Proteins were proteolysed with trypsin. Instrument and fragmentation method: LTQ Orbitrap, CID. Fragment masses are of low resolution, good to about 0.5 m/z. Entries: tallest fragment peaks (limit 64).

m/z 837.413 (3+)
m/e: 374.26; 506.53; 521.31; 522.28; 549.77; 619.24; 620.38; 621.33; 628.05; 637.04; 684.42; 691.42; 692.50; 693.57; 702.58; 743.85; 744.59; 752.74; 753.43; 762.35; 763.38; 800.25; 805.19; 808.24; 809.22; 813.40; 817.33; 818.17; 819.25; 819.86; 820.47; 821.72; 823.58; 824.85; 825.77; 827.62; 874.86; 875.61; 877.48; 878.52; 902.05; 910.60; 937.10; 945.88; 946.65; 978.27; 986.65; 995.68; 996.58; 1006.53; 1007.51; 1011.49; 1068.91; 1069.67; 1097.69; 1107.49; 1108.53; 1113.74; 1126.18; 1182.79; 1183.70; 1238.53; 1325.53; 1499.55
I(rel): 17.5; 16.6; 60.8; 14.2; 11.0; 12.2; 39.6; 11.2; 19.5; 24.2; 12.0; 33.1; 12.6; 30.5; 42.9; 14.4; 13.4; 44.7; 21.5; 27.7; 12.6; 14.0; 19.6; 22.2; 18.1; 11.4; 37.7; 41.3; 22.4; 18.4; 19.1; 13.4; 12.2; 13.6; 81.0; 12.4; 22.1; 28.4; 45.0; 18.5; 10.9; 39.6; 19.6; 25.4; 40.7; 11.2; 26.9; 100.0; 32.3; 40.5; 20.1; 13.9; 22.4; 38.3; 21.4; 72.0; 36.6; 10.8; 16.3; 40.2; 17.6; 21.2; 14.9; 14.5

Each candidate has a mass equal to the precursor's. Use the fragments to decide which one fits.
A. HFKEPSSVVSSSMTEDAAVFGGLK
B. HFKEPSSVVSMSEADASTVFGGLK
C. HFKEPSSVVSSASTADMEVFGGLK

Answer: A (HFKEPSSVVSSSMTEDAAVFGGLK). Matched b and y ions per candidate: 29 for A, 17 for B and 18 for C.

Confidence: 99%
Ions assigned:
- 374.26: y4
- 521.31: y5 +F
- 620.38: y6 +V
- 691.42: y7 +A
- 762.35: y8 +A
- 877.48: y9 +D
- 1006.53: y10 +E
- 1107.49: y11 +T
- 1238.53: y12 +M
- 1325.53: y13 +S
- 800.25: y16^2+ +VSS
- 1113.74: y22^2+
- 813.40: b7
- 1011.49: b9 +VV
- 506.53: b9^2+
- 549.77: b10^2+ +S
- 637.04: b12^2+ +SS
- 702.58: b13^2+ +M
- 752.74: b14^2+ +T
- 817.33: b15^2+ +E
- 874.86: b16^2+ +D
- 910.60: b17^2+ +A
- 945.88: b18^2+ +A
- 995.68: b19^2+ +V
- 1068.91: b20^2+ +F
- 1097.69: b21^2+ +G
- 1126.18: b22^2+ +G
- 1182.79: b23^2+ +L
- 628.05: b12-H2O^2+
- 693.57: b13-H2O^2+
- 743.85: b14-H2O^2+
- 986.65: b19-H2O^2+
- 522.28: y5 isotope
- 692.50: y7 isotope
- 763.38: y8 isotope
- 878.52: y9 isotope
- 1007.51: y10 isotope
- 1108.53: y11 isotope